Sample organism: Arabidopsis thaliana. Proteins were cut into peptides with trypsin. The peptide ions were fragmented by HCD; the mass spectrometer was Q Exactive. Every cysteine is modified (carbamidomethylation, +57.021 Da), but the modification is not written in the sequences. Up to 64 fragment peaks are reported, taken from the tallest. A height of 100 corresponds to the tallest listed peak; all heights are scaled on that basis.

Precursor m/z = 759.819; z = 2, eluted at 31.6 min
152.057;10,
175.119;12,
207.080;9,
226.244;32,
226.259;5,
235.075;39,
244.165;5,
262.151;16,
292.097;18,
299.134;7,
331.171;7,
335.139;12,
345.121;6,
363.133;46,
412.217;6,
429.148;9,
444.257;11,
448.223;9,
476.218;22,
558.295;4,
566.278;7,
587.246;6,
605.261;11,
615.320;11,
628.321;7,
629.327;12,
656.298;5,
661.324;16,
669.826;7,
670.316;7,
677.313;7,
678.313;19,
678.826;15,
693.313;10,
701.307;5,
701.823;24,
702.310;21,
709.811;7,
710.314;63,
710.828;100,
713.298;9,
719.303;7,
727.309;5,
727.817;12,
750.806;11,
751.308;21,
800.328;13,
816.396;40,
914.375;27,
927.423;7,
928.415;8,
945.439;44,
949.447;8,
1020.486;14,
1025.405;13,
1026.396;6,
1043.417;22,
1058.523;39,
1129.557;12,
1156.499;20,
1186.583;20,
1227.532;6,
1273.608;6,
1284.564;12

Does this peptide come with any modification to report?
Yes. Mods: oxidation on M1 and phosphorylation on S12.

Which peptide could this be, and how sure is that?
M(ox)SGALENSGNLS(ph)SR, fairly high

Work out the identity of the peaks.
175.119 (y1); 262.151 (y2); 429.148 (y3); 713.298 (y6); 800.328 (y7); 914.375 (y8); 1043.417 (y9); 1156.499 (y10); 1227.532 (y11); 1284.564 (y12); 235.075 (b2); 292.097 (b3); 363.133 (b4); 476.218 (b5); 605.261 (b6); 719.303 (b7); 331.171 (y3-H3PO4); 444.257 (y4-H3PO4); 558.295 (y5-H3PO4); 615.320 (y6-H3PO4); 816.396 (y8-H3PO4); 945.439 (y9-H3PO4); 1025.405 (y9-H2O); 1026.396 (y9-NH3); 1058.523 (y10-H3PO4); 1129.557 (y11-H3PO4); 1186.583 (y12-H3PO4); 1273.608 (y13-H3PO4); 299.134 (b4-CH4SO); 345.121 (b4-H2O); 412.217 (b5-CH4SO); 587.246 (b6-H2O); 207.080 (a2); 335.139 (a4); 448.223 (a5); 710.828 (parent-H3PO4(2+)); 727.817 (parent-CH4SO(2+)); 750.806 (parent-H2O(2+)); 751.308 (parent-NH3(2+))

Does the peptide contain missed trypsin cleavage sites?
No, none.

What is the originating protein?
Casein kinase 1-like protein 12 (CKL12, Q8VYK9), residues 347 to 360 (other genes whose proteins hold it: 1).

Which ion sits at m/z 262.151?
What appears at m/z 262.151 is y2, namely the last 2 residues (SR), charge 1+.

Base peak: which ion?
Ion: parent-H3PO4(2+). m/z: 710.828. Corresponds to the whole peptide after loss of phosphoric acid.